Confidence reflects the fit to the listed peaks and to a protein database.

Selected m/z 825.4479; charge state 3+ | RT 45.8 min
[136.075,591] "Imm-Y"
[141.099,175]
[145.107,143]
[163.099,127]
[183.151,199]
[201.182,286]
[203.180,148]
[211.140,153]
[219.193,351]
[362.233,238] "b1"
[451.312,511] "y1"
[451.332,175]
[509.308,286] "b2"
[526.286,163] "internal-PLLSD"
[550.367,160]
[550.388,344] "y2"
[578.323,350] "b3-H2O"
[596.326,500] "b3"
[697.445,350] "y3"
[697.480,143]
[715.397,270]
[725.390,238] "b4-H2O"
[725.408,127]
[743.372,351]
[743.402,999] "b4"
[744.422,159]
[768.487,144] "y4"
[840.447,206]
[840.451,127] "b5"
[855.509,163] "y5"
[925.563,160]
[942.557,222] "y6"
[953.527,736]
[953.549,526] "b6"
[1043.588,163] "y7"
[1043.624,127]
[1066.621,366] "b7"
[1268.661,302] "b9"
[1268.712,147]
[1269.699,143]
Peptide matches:
  (+304.21)-GFSFPLLSDYTSSAFVK(+304.21) (confident, 99%)
Formula: C103[13C]14H176N24[15N]2O32
Calculated monoisotopic mass: 2473.3354 Da
Precursor error: -5.5 ppm
Source protein: Transporter (TEU_05955, A0A097QTV4)
Protein positions: 30-46
Order taken from the database: S8-D9

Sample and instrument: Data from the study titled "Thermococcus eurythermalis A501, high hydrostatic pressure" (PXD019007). The sample was sourced from Thermococcus eurythermalis. The sample: strain: A501; material: cells; medium: Thermococcales rich medium; genome: CP008887-CP008888. Digestion of the proteins employed trypsin. Spectra were acquired on TripleTOF 5600.